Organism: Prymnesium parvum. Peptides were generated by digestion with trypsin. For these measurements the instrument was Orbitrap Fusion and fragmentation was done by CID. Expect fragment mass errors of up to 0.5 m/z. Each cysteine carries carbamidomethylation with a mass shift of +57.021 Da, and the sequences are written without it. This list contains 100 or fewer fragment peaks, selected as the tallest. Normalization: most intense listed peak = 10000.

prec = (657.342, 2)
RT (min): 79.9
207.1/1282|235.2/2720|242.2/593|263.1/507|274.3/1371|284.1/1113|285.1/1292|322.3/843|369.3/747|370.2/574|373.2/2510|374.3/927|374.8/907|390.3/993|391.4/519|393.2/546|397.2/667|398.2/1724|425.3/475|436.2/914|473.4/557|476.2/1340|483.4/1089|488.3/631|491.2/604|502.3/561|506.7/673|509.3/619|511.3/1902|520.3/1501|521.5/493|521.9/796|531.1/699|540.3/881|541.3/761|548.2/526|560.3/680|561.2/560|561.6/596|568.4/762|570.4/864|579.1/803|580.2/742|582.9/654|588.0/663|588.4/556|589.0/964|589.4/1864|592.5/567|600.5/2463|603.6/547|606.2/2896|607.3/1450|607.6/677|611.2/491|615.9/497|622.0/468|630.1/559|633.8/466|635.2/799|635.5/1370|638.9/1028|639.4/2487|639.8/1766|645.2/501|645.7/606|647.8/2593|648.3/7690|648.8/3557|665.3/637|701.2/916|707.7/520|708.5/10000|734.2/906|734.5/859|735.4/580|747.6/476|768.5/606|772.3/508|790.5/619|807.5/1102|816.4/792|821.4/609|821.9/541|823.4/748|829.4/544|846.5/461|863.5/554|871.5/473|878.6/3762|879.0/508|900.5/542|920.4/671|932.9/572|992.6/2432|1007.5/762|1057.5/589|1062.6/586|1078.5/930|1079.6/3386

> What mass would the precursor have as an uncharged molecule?
1312.669 Da, found by subtracting 1.00728 from the m/z and multiplying the difference by 2.

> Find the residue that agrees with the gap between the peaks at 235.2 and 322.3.
A residue mass of 87.0, that of serine (S), matches the observed gap of 87.1.

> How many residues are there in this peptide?
The peptide is 12 residues long.

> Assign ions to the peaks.
274.3 [y_2+], 373.2 [y_3+], 520.3 [y_4+], 708.5 [y_6+], 821.4 [y_7+], 878.6 [y_8+], 992.6 [y_9+], 1079.6 [y_10+], 540.3 [y_10++], 235.2 [b_2+], 322.3 [b_3+], 436.2 [b_4+], 606.2 [b_6+], 502.3 [y_4-H2O+], 1062.6 [y_10-NH3+], 476.2 [b_5-NH3+], 588.4 [b_6-H2O+], 207.1 [a_2+], 589.4 [y_5-H2O+ or b_6-NH3+], 648.3 [prec-H2O++], 521.5 [y_4+ M+1]

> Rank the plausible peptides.
YASNGITSFVVR 99%

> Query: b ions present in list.
b2, b3, b4 and b6.

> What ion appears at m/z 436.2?
It is b_4+ at m/z 436.2: the first 4 residues (YASN), charge 1+.

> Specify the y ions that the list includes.
y2, y3, y4, y6, y7, y8, y9 and y10.

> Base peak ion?
You are looking at y_6+ at m/z 708.5, which corresponds to the last 6 residues (TSFVVR), charge 1+.